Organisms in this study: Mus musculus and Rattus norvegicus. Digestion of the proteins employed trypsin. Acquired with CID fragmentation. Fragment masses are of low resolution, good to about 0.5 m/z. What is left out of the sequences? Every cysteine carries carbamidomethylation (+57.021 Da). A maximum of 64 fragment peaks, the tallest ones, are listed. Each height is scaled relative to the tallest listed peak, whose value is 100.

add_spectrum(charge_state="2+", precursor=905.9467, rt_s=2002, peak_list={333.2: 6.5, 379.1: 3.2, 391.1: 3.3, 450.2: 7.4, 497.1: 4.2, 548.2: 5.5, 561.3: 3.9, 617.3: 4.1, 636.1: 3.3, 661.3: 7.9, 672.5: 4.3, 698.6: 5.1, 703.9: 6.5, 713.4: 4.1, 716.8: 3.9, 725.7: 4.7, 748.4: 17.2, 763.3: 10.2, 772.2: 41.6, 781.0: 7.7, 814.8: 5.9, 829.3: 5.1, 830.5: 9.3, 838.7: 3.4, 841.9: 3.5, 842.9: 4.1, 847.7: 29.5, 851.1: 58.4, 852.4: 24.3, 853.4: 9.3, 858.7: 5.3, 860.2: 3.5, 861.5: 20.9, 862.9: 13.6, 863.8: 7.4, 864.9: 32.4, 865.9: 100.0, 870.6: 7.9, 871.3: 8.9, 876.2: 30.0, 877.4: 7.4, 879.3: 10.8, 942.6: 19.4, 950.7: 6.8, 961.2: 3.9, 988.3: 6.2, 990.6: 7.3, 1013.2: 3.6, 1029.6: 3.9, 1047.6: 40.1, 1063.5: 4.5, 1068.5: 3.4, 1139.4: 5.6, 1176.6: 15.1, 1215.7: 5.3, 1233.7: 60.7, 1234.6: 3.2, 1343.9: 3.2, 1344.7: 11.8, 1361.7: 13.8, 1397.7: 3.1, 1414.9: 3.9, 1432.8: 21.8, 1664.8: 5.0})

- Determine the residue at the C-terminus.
  The residue is lysine (K).

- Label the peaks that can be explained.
  y3+ +GEK = 333.2; y5+ +SK = 548.2; y6+ +L = 661.3; y7+ +S = 748.4; y8+ +I = 861.5; y9+ +E = 990.6; y10+ +G = 1047.6; y11+ +E = 1176.6; y12+ +G = 1233.7; y13+ +Q = 1361.7; y14+ +A = 1432.8; y14++ = 716.8; y15++ +Q = 781.0; y16++ +Y = 862.9; b3+ +SYQ = 379.1; b4+ +A = 450.2; b10+ = 1063.5; b16+ = 1664.8; y10-H2O+ = 1029.6; y12-H2O+ = 1215.7; y13-NH3+ = 1344.7; y14-H2O+ = 1414.9; y15-H2O++ = 772.2; b5-NH3+ = 561.3; y12+ isotope = 1234.6

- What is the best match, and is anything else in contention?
  SYQAQGEGEISLSKGEK [99%]

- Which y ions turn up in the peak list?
  y3, y5, y6, y7, y8, y9, y10, y11, y12, y13, y14, y15 and y16.

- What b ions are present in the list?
  b3, b4, b10 and b16.